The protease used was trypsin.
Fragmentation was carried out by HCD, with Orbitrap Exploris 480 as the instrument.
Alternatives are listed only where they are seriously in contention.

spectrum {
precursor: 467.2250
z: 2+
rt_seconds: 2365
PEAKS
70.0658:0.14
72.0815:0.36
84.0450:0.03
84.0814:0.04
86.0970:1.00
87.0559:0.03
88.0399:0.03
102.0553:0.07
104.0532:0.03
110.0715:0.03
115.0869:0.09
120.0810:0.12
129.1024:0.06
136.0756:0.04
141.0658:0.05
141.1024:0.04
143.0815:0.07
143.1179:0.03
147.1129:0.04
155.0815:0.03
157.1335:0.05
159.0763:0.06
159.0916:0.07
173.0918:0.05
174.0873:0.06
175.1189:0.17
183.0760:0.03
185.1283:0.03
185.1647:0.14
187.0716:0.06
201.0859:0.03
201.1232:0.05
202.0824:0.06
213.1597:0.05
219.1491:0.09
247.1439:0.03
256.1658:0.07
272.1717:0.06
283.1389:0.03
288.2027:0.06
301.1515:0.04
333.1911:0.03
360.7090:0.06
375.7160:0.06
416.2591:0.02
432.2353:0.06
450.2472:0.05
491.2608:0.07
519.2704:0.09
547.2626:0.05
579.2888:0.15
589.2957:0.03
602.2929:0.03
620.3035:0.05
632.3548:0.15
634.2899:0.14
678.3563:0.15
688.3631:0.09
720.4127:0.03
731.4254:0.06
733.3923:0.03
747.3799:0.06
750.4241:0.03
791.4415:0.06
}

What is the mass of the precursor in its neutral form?
In daltons, 932.435, from (m/z − 1.00728) × 2.

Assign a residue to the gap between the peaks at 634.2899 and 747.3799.
Subtraction gives 113.0900, which matches the residue mass of leucine or isoleucine (L/I) (113.0841).

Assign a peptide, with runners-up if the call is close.
ADLSDWAR (almost certain, 99%)

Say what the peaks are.
imm(L/I) = 86.0970, imm(D) = 88.0399, a2 = 159.0763, imm(W) = 159.0916, y1 = 175.1189, b2 = 187.0716, y3 = 432.2353, y4 = 547.2626, y5 = 634.2899, y6 = 747.3799
Probable second peptide in the scan: AALVEFQR (2+, m/z 467.26): b2 = 143.0815, b3 = 256.1658, y3 = 450.2472, y4 = 579.2888, y5 = 678.3563, y6 = 791.4415